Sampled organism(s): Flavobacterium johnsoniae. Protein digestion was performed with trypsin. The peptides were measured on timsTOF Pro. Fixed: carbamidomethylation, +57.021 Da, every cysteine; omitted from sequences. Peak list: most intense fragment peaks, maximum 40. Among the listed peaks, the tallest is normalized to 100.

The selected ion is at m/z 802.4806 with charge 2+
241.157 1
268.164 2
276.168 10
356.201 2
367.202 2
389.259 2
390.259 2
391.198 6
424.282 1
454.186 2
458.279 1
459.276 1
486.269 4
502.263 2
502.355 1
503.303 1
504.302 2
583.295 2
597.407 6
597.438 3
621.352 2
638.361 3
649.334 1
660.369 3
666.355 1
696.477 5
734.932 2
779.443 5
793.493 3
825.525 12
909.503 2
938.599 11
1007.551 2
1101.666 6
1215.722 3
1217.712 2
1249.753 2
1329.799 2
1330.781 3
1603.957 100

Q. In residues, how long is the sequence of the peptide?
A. Residues: 13.

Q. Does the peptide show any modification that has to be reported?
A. The answer is no.

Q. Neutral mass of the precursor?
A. In daltons, 1602.947, from (m/z − 1.00728) × 2.

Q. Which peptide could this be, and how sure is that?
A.
  FKLNYIEVPLLVR 99%

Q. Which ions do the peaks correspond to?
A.
- 276.17: b2
- 389.26: b3
- 391.20: internal-LNY
- 486.27: b4-17
- 503.30: b4
- 597.41: y5
- 649.33: b5-17
- 666.36: b5
- 696.48: y6
- 779.44: b6
- 793.49: precursor-18^2
- 825.53: y7
- 938.60: y8
- 1007.55: b8
- 1101.67: y9
- 1215.72: y10
- 1217.71: b10
- 1330.78: b11
- 1603.96: precursor

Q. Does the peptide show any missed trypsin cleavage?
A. 1, after K2.